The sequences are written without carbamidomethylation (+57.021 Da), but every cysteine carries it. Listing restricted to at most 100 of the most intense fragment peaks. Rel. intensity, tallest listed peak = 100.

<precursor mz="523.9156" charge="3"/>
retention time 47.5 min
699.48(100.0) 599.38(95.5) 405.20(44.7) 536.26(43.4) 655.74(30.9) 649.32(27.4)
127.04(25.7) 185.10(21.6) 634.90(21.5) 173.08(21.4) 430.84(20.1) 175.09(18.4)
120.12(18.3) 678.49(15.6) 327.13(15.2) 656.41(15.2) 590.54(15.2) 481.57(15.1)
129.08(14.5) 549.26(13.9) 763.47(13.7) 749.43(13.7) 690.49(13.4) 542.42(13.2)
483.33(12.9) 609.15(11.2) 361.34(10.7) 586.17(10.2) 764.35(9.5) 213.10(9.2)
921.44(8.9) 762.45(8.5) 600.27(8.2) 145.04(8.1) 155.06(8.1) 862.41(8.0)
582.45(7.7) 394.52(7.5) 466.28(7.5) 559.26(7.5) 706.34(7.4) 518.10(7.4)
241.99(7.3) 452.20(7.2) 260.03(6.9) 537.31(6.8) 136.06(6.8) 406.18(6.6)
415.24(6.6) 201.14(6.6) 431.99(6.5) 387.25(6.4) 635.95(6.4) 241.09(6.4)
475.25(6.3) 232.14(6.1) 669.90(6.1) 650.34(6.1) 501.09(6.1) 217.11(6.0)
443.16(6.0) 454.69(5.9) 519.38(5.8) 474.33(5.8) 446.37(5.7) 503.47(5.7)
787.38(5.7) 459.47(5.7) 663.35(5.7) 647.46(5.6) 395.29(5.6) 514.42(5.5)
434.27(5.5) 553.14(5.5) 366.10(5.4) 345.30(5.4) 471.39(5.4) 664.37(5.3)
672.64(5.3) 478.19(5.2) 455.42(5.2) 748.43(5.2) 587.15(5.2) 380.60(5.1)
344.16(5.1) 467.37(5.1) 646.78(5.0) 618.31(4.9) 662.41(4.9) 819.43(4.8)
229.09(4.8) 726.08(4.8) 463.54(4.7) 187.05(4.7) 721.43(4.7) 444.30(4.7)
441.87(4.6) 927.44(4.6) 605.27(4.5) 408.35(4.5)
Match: GDSLNRYDLMTER
Match confidence: 0.99
Chemical formula: C64H104N20O24S; Intensity explained: 42%; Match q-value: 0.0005; Precursor neutral mass: 1568.725 Da
Interpreted peaks:
  136.06 immonium Y
  145.04 a(2)
  155.06 b(2)-H2O
  173.08 b(2)
  175.09 y(1)
  260.03 b(3)
  405.20 y(3)
  406.18 y(3) isotope
  536.26 y(4)
  537.31 y(4) isotope
  542.42 y(8) 2+
  599.38 y(9) 2+
  649.32 y(5)
  650.34 y(5) isotope
  655.74 y(10) 2+
  690.49 y(11)-H2O 2+
  699.48 y(11) 2+
  921.44 b(8)
  927.44 y(7)

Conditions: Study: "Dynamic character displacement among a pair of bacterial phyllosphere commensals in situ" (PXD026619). Organisms in this study: Rhizobium sp. Leaf68 and Sphingomonas sp. Leaf257. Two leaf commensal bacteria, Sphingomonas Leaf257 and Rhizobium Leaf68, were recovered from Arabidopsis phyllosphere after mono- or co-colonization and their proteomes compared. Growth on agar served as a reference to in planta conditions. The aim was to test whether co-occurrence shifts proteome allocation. Digestion was done with trypsin. Fragmentation: HCD; instrument: Orbitrap Fusion. The fragment scans are low resolution (about ±0.5 m/z).